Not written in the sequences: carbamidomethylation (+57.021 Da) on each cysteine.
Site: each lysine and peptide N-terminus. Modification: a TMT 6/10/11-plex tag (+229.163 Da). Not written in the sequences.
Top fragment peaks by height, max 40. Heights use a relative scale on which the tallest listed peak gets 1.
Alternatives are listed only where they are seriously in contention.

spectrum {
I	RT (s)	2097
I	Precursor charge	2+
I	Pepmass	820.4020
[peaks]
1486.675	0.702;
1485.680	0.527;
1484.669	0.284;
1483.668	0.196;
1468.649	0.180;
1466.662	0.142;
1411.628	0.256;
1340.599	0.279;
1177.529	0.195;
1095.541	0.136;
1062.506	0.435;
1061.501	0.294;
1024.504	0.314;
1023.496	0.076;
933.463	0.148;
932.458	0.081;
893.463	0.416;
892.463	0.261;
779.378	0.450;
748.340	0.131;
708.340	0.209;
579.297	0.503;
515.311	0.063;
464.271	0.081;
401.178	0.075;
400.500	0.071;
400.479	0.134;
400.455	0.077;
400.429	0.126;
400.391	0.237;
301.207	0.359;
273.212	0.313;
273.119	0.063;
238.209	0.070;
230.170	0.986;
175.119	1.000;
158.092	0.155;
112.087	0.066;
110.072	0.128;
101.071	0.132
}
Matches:
1) AYDEAIMAQQDR, secure, 99%
Molecular formula: C66[13C]4H111N18[15N]O24S
Calculated monoisotopic mass: 1638.7875 Da
Bonds covered: 8 of 11
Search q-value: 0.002
Protein: Ubiquitin thioesterase OTUB1 (Otub1, B2RYG6)
Residues: 25-36
Peptide ends: one end was not made by the enzyme
Stretches of unproven order: A8-D11
Annotated peaks: 175.119 [y1]; 230.170 [cleaved tag]; 579.297 [b3]; 779.378 [b5]; 301.207 [b1]; 273.212 [a1]; 1061.501 [y9]; 892.463 [b6]; 708.340 [b4]; 158.092 [y1-NH3]; 101.071 [immonium Q]; 748.340 [y6]; 464.271 [b2]; 932.458 [y8]; 1023.496 [b7]; 401.178 [y3-NH3]; 112.087 [immonium R-NH3]; 273.119 [y2-NH3]

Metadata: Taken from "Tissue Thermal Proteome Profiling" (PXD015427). Sample organism: Rattus norvegicus. Thermal proteome profiling is applied to tissues from animals dosed with the histone deacetylase inhibitor panobinostat, and to whole blood, to map proteome-wide thermal stability and organ-specific target and off-target engagement. Samples heated across a temperature range are multiplexed with TMT10 labels, so each run holds several temperature points. Cleavage enzyme: trypsin. Mass spectrometer Q Exactive, fragmentation HCD.